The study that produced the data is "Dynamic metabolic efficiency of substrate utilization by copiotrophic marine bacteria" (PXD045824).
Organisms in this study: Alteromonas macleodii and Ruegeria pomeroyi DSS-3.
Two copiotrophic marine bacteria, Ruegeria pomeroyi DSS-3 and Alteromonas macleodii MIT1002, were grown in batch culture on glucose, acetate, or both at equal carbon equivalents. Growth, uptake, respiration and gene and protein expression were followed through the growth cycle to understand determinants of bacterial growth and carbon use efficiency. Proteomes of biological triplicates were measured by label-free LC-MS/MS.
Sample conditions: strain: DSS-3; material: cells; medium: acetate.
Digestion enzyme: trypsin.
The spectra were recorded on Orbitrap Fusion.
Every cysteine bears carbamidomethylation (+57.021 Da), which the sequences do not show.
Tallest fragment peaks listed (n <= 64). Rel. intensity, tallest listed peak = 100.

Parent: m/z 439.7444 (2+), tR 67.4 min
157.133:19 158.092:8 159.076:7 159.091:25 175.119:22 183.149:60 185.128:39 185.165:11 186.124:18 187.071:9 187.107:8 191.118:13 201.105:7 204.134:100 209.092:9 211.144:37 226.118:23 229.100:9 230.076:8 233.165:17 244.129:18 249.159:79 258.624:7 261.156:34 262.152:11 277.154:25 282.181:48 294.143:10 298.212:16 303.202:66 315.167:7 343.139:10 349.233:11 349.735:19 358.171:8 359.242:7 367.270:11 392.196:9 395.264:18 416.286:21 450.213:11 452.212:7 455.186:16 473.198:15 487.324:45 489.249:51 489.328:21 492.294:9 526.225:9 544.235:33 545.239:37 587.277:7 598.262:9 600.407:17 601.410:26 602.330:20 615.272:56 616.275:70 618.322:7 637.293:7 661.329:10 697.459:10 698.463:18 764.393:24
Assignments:
261.156 y2
392.196 y3
489.249 y4
602.330 y5
277.154 b2
244.129 y2-NH3
249.159 a2
Peptide matches: {"YIIPMNK": "98%"}
Mass error: +1.2 ppm | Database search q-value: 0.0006 | Residues whose order the peaks leave open: Y1-I2, N6-K7